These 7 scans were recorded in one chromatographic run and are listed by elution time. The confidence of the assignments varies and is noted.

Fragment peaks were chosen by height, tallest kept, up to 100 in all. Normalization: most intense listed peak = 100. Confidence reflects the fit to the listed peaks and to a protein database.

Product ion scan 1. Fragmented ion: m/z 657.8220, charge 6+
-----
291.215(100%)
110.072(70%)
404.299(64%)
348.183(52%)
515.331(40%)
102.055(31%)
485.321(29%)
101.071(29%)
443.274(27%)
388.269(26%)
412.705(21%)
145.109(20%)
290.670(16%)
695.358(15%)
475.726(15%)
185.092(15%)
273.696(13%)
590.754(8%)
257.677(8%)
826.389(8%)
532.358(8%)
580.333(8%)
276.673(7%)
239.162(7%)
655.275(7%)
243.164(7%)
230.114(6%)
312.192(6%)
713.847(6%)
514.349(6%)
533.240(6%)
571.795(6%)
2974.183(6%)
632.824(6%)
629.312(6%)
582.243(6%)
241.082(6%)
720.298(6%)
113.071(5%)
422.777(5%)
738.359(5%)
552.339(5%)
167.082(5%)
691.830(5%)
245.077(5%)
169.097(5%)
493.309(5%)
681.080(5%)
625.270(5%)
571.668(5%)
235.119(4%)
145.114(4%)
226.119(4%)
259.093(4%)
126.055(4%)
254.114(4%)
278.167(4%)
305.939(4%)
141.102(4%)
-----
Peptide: [+144.1021]-LANHDEGS[+79.9663]DDEEEETPK[+144.1021]K[+144.1021]QNTPAASTTQLK[+144.1021] isolated at M+2
Reliability: 65%
Not ruled out: [+144.1021]-LANHDEGS[+79.9663]DDEEEETPK[+144.1021]K[+144.1021]QN[+0.9840]TPAASTTQLK[+144.1021] isolated at M+1 (20%); anything else (15%)
A deamidated peptide is hard to tell from a heavier isotope of the unmodified one.
Marked peaks for the leading candidate: 291.215 = y1; 110.072 = Imm-H; 404.299 = y2; 348.183 = b5^2; 515.331 = y3-NH3; 102.055 = Imm-E; 101.071 = Imm-Q; 443.274 = b3; 412.705 = b6^2; 145.109 = whole tag; 290.670 = b4^2; 695.358 = b5; 475.726 = b8-H3PO4^2; 590.754 = b10-H3PO4^2; 532.358 = y3; 580.333 = b4; 655.275 = b11-H3PO4^2; 230.114 = internal-TQ; 514.349 = y3-H2O; 533.240 = b9-H3PO4^2; 241.082 = internal-EE-H2O; 552.339 = a4; 245.077 = internal-DE; 169.097 = internal-PA; 259.093 = internal-EE; 141.102 = internal-PA-CO

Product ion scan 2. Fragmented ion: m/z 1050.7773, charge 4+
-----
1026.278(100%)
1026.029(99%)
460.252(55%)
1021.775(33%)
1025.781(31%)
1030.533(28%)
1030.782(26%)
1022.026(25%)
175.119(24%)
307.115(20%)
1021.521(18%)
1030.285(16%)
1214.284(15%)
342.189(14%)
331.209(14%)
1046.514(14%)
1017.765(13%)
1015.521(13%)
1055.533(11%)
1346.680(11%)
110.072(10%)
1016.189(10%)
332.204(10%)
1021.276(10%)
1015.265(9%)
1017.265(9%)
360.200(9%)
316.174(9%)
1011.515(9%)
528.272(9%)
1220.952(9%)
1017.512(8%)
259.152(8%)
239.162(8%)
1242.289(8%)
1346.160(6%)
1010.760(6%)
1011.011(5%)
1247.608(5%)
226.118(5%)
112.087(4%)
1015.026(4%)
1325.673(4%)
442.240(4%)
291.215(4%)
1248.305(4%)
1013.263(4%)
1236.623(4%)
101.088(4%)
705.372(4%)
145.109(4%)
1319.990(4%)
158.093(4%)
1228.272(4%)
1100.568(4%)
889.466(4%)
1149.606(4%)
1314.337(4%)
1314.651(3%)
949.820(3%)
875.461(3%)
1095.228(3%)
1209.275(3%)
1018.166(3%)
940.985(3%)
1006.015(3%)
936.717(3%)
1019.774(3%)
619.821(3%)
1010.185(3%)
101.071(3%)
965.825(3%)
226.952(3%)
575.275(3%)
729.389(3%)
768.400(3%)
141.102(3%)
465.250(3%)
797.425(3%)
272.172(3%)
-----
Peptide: [+144.1021]-GGTPAGSTRGS[+79.9663]PTRPNPPVRNLHQSGFSLSGTQVDEGVR isolated at M+2
Reliability: 45%
Not ruled out: [+144.1021]-GGTPAGSTRGS[+79.9663]PTRPNPPVRN[+0.9840]LHQSGFSLSGTQVDEGVR isolated at M+1 (20%); [+144.1021]-GGTPAGSTRGS[+79.9663]PTRPN[+0.9840]PPVRNLHQSGFSLSGTQVDEGVR isolated at M+1 (10%); anything else (25%)
A deamidated peptide is hard to tell from a heavier isotope of the unmodified one.
Marked peaks for the leading candidate: 1026.278 = precursor-H3PO4^4 2nd isotope; 1026.029 = precursor-H3PO4^4 isotope; 460.252 = y4; 1025.781 = precursor-H3PO4^4; 175.119 = y1; 342.189 = b3-H2O; 331.209 = y3; 1055.533 = b11-H3PO4; 110.072 = Imm-H; 332.204 = a3; 360.200 = b3; 528.272 = b11-H3PO4^2; 259.152 = b2; 1247.608 = y12; 226.118 = internal-PAG; 112.087 = Imm-R-NH3; 442.240 = y4-H2O; 705.372 = b14-H3PO4^2; 145.109 = whole tag; 158.093 = y1-NH3; 949.820 = y26^3; 101.071 = Imm-Q; 575.275 = y5; 465.250 = b9^2

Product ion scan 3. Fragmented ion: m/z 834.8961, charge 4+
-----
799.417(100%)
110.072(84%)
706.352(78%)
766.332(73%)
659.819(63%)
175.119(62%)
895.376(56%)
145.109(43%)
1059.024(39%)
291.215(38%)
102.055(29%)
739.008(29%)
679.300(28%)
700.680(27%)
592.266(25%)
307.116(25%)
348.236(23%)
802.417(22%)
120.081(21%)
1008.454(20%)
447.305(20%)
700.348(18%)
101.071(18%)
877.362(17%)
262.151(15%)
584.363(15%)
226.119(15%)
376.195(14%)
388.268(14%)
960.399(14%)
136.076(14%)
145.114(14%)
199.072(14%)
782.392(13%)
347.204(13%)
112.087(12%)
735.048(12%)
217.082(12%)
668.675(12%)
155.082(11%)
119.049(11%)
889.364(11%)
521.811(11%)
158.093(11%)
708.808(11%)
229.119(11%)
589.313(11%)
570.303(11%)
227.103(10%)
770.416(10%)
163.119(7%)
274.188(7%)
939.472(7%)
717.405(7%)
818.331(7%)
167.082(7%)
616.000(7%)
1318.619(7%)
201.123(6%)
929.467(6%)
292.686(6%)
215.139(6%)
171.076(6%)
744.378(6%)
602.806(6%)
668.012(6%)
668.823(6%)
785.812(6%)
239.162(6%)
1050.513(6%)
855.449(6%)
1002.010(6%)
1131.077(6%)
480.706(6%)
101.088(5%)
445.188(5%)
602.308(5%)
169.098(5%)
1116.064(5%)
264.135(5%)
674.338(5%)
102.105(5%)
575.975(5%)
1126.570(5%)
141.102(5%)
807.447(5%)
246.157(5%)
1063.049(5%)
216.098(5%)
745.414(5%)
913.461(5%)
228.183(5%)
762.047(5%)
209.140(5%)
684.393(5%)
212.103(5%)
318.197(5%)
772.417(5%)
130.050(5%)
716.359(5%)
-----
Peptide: [+144.1021]-QRPSADHRK[+144.1021]S[+79.9663]YEFEDLLQ[+0.9840]SSSENSR isolated at M+1
Reliability: 90%
PTMs: an iTRAQ 4-plex tag on the N-terminus, an iTRAQ 4-plex tag on K9, phosphorylation on S10 and deamidation on Q18
Molecular formula: C131[13C]6H216N41[15N]2O52P
Backbone bonds with an ion: 13 of 24
Marked peaks: 799.417 = b6; 110.072 = Imm-H; 766.332 = y7; 175.119 = y1; 895.376 = y8; 145.109 = whole tag; 1059.024 = b15-H3PO4^2; 102.055 = Imm-E; 739.008 = b15^3; 679.300 = y6; 700.680 = b14^3; 592.266 = y5; 120.081 = Imm-F; 1008.454 = y9; 101.071 = Imm-Q; 877.362 = y8-H2O; 262.151 = y2; 376.195 = y3; 136.076 = Imm-Y; 199.072 = internal-Q[+0.9840]S-H2O; 782.392 = b6-NH3; 112.087 = Imm-R-NH3; 217.082 = internal-Q[+0.9840]S; 158.093 = y1-NH3; 229.119 = internal-DL; 717.405 = b10-H3PO4^2; 201.123 = internal-DL-CO; 215.139 = b2^2; 1050.513 = b14^2; 684.393 = b5

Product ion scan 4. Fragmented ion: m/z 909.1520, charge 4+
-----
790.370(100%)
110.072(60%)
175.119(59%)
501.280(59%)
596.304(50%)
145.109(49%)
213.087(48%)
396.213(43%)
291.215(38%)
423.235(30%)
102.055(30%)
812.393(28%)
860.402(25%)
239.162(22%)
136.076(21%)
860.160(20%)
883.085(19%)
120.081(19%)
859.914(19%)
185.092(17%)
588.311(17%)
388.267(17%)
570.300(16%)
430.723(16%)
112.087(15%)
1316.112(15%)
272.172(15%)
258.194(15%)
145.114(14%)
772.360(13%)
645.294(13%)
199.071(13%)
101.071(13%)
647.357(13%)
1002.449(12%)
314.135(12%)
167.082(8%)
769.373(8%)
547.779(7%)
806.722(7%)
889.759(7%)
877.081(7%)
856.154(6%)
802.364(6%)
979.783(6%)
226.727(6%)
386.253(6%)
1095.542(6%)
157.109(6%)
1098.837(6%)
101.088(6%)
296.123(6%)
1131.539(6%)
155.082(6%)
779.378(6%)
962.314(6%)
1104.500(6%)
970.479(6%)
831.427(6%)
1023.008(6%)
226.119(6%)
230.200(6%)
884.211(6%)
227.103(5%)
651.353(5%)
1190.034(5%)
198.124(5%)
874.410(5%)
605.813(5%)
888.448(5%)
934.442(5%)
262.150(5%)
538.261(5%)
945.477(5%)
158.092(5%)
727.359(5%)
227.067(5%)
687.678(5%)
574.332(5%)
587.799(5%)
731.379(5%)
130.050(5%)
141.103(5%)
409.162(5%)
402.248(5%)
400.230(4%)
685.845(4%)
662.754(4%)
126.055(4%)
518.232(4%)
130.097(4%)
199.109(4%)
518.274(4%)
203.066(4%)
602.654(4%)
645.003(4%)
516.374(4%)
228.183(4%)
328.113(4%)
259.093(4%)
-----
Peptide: [+144.1021]-LQDSSDPDTGSEEEVSSRLS[+79.9663]PPHS[+79.9663]PRDFTR isolated at M+1
Reliability: 70%
Not ruled out: [+144.1021]-LQDSSDPDTGSEEEVS[+79.9663]SRLSPPHS[+79.9663]PRDFTR isolated at M+1 (5%); [+144.1021]-LQDSSDPDTGS[+79.9663]EEEVSSRLSPPHS[+79.9663]PRDFTR isolated at M+1 (5%); [+144.1021]-LQDSSDPDTGSEEEVSS[+79.9663]RLSPPHS[+79.9663]PRDFTR isolated at M+1 (5%); anything else (15%)
Positional isomers that this scan does not fully resolve.
Marked peaks for the leading candidate: 790.370 = b6; 110.072 = Imm-H; 175.119 = y1; 501.280 = b3; 596.304 = y10-H3PO4^2; 145.109 = whole tag; 213.087 = internal-DP; 396.213 = y6^2; 423.235 = y3; 102.055 = Imm-E; 120.081 = Imm-F; 185.092 = internal-DP-CO; 588.311 = b4; 570.300 = b4-H2O; 430.723 = y7-H3PO4^2; 112.087 = Imm-R-NH3; 258.194 = b1; 772.360 = b6-H2O; 645.294 = y10^2; 101.071 = Imm-Q; 1002.449 = b8; 314.135 = internal-PDT; 547.779 = y9-H3PO4^2; 386.253 = b2; 157.109 = y1-H2O; 296.123 = internal-PDT-H2O; 230.200 = a1; 538.261 = y4; 158.092 = y1-NH3; 203.066 = internal-DS; 328.113 = internal-DPD; 259.093 = internal-EE

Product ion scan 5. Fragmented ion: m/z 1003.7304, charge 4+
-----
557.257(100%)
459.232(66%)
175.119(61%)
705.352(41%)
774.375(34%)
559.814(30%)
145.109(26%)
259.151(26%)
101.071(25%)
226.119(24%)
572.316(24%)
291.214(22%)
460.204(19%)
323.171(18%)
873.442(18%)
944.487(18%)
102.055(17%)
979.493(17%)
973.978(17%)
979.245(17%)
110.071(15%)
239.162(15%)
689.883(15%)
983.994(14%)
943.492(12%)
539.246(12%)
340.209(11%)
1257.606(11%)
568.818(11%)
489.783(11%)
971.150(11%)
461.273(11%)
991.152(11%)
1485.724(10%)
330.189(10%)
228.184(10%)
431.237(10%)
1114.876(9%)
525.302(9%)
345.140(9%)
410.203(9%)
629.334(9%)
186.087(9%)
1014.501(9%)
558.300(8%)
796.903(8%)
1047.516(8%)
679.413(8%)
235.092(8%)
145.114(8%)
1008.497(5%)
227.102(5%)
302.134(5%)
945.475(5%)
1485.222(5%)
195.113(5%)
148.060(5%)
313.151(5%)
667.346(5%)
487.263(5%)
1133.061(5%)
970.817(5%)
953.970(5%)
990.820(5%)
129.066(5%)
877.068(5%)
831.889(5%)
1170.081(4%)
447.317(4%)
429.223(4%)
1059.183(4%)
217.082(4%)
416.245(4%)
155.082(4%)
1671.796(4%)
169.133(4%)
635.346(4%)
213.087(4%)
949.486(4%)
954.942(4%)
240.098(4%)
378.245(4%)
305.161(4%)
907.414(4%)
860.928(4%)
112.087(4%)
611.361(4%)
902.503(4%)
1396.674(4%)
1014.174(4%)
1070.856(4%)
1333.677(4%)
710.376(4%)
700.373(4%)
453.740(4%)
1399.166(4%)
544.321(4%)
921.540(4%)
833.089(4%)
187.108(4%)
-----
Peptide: [+144.1021]-NAEISDVAPVEETRELS[+79.9663]PEQSTAGK[+144.1021]PSDGSSALDR isolated at M+1
Reliability: 90%
PTMs: an iTRAQ 4-plex tag on the N-terminus, phosphorylation on S17 and an iTRAQ 4-plex tag on K25
Molecular formula: C157[13C]6H269N46[15N]2O67P
Backbone bonds with an ion: 15 of 34
Marked peaks: 459.232 = b3; 175.119 = y1; 705.352 = y7; 774.375 = b6; 145.109 = whole tag; 259.151 = b1; 101.071 = Imm-Q; 572.316 = b4; 873.442 = b7; 944.487 = b8; 102.055 = Imm-E; 973.978 = y18^2; 983.994 = b17-H3PO4^2; 1485.724 = y27-H3PO4^2 isotope; 330.189 = b2; 431.237 = a3; 345.140 = internal-EQS; 796.903 = y15^2; 1008.497 = y19-H3PO4^2; 302.134 = internal-SDV; 1485.222 = y27-H3PO4^2; 667.346 = y12^2; 949.486 = b16^2; 907.414 = y9; 860.928 = y16^2; 112.087 = Imm-R-NH3; 1333.677 = y12; 544.321 = a4

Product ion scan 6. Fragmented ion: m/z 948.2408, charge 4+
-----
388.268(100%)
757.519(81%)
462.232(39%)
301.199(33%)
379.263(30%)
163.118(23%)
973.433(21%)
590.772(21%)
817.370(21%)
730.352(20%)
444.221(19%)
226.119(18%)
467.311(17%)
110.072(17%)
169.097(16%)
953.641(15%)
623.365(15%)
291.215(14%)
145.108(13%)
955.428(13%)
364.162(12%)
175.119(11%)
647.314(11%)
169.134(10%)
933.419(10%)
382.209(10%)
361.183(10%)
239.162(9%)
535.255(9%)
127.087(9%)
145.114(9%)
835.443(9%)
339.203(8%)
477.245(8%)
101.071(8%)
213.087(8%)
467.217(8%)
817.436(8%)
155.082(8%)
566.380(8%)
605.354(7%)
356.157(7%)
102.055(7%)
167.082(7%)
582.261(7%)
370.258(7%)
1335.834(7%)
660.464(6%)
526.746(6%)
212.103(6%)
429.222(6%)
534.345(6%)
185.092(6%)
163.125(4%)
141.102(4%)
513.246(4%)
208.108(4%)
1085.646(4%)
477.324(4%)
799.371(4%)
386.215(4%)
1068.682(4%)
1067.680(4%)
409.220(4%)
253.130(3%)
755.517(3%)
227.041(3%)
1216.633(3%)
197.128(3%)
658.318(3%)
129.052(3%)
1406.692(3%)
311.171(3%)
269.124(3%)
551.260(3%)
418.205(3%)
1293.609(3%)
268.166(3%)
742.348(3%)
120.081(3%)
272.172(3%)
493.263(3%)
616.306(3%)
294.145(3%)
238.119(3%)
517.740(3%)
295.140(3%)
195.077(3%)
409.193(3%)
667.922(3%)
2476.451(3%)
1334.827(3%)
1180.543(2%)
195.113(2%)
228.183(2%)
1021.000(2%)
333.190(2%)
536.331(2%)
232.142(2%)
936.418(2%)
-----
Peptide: [+144.1021]-SETPGNSSS[+79.9663]PQLLPPK[+144.1021]SS[+79.9663]PDPAVNPVPK[+144.1021]PK[+144.1021] isolated at M+1
Reliability: 55%
Not ruled out: [+144.1021]-SETPGNSSS[+79.9663]PQLLPPK[+144.1021]S[+79.9663]SPDPAVNPVPK[+144.1021]PK[+144.1021] isolated at M+1 (20%); [+144.1021]-SETPGNSS[+79.9663]SPQLLPPK[+144.1021]SS[+79.9663]PDPAVNPVPK[+144.1021]PK[+144.1021] isolated at M+1 (10%); anything else (15%)
Positional isomers that this scan does not fully resolve.
Marked peaks for the leading candidate: 388.268 = y2; 757.519 = y4; 462.232 = b3; 379.263 = y4^2; 973.433 = b9-H3PO4; 730.352 = b6; 444.221 = b3-H2O; 226.119 = internal-PQ; 467.311 = internal-PPK[+144.1021]; 169.097 = internal-PA; 953.641 = y6; 291.215 = y1; 145.108 = whole tag; 169.134 = internal-PV-CO; 382.209 = internal-PAVN; 361.183 = b2; 127.087 = internal-PG-CO; 339.203 = internal-PQL; 101.071 = Imm-Q; 213.087 = internal-PD; 155.082 = internal-PG; 566.380 = internal-PVPK[+144.1021]; 356.157 = internal-PGNS; 102.055 = Imm-E; 370.258 = y2-H2O; 660.464 = y3; 212.103 = internal-NP; 534.345 = y7^2; 185.092 = internal-PD-CO; 141.102 = internal-PA-CO; 477.324 = y6^2; 799.371 = b7-H2O; 1068.682 = y7 isotope; 1067.680 = y7; 197.128 = internal-PV; 311.171 = internal-VNP; 269.124 = internal-PGN; 268.166 = internal-PAV; 616.306 = b5; 667.922 = y10^2; 195.113 = internal-PP; 333.190 = a2; 232.142 = b1

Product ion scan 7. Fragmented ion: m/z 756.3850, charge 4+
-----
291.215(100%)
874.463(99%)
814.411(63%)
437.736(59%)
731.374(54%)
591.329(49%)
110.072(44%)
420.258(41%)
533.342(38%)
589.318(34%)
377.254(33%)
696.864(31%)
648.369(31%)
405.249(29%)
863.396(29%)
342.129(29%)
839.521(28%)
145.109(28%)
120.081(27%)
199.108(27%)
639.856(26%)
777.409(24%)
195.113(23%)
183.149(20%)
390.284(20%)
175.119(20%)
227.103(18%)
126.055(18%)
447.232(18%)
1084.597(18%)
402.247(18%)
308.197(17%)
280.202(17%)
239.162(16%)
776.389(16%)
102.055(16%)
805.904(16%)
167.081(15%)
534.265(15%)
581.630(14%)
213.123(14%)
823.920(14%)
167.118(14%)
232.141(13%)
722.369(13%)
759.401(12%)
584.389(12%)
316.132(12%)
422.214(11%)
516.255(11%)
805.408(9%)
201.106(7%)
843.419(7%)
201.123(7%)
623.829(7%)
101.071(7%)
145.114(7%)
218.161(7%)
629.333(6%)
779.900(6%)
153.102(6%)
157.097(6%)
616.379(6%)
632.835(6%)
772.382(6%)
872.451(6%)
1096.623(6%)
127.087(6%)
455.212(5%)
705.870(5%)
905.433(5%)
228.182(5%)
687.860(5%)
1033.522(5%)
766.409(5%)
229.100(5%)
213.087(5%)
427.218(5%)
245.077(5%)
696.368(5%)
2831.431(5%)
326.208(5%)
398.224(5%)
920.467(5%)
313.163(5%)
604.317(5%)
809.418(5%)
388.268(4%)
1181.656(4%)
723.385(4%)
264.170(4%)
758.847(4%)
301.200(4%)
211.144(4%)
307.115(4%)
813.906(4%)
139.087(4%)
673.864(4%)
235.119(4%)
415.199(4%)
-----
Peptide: [+144.1021]-SSQSLEEK[+144.1021]SQS[+79.9663]PSPPPLPEDLEK[+144.1021] isolated at M+1
Reliability: 95%
PTMs: an iTRAQ 4-plex tag on the N-terminus, an iTRAQ 4-plex tag on K8, phosphorylation on S11 and an iTRAQ 4-plex tag on K23
Molecular formula: C119[13C]9H210N30[15N]3O48P
Backbone bonds with an ion: 17 of 22
Marked peaks: 291.215 = y1; 874.463 = y6; 437.736 = y6^2; 731.374 = b11-H3PO4^2; 591.329 = y9^2; 420.258 = y2; 533.342 = y3; 589.318 = b8^2; 696.864 = b10^2; 648.369 = y4; 405.249 = internal-PPPL; 863.396 = b13-H2O^2; 342.129 = internal-PED; 145.109 = whole tag; 199.108 = internal-PE-CO; 639.856 = y10^2; 777.409 = y5; 195.113 = internal-PP; 183.149 = internal-PL-CO; 227.103 = internal-PE; 447.232 = b3; 1084.597 = y8; 402.247 = y2-H2O; 308.197 = internal-PPL; 776.389 = b6; 102.055 = Imm-E; 534.265 = b4; 167.118 = internal-PP-CO; 232.141 = b1; 759.401 = y5-H2O; 516.255 = b4-H2O; 201.123 = internal-SL; 623.829 = b9-H2O^2; 101.071 = Imm-Q; 629.333 = b5-H2O; 779.900 = b12-H3PO4^2; 632.835 = b9^2; 455.212 = internal-LPED; 905.433 = b7; 687.860 = b10-H2O^2; 766.409 = y13-H3PO4^2; 245.077 = internal-ED; 920.467 = b15-H3PO4^2; 1181.656 = y9; 723.385 = y12-NH3^2; 211.144 = internal-PL

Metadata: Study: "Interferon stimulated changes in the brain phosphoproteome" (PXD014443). The sample was taken from Mus musculus. Proteins were digested with trypsin. Spectrometer: Q Exactive.